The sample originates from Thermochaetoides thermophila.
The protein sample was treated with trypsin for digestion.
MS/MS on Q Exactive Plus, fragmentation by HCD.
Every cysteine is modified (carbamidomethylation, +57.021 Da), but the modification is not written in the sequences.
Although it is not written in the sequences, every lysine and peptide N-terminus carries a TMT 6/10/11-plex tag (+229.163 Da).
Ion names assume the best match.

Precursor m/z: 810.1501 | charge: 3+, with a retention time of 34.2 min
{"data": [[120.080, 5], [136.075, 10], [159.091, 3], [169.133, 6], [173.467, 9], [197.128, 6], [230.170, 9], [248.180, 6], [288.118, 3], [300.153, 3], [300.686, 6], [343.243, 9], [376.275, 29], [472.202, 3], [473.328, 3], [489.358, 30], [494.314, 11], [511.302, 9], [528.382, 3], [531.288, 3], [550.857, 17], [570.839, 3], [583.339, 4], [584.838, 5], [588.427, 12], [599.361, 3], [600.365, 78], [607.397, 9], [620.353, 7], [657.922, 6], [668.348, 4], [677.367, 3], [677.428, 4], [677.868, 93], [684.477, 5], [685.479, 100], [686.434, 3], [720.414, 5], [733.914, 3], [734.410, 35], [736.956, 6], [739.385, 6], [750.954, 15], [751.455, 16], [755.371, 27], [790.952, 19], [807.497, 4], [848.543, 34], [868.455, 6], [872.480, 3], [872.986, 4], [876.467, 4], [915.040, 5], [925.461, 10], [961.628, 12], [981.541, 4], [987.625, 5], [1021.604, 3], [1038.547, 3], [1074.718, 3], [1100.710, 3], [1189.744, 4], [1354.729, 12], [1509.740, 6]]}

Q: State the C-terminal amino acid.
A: Lysine [K].

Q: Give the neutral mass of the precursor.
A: 2427.428 Da, obtained as 3 × (m/z − 1.00728).

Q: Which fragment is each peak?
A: imm(F) (120.080); imm(Y) (136.075); int PV-CO (169.133); int PV (197.128); intact tag (230.170); int ADI (300.153); b3++ (300.686); y4++ (343.243); y1 (376.275); y2 (489.358); b7++ (511.302); b3-NH3 (583.339); b8++ (584.838); y3 (588.427); b3 (600.365); b9++ (620.353); b10++ (677.868); y4 (685.479); b11++ (734.410); b12++ (790.952); y5 (848.543); b13++ (872.480); b13++ 13C (872.986); y14++ (915.040); y6 (961.628); b7 (1021.604); y7 (1074.718); y8 (1189.744); b10 (1354.729)

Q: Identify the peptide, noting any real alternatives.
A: RVDPPLNFADILYPVIK
Assignment confidence: 0.99
Could also be: n/a

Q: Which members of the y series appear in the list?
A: y1, y2, y3, y4, y5, y6, y7, y8 and y14.

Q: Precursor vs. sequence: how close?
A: The mass error is -0.4 ppm, as the calculated m/z is 810.1505.

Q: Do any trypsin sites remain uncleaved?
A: 1; cleavage was missed after R1.

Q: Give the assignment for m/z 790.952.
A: The annotation at m/z 790.952 is b12++, which stands for the first 12 residues (RVDPPLNFADIL), charge 2+.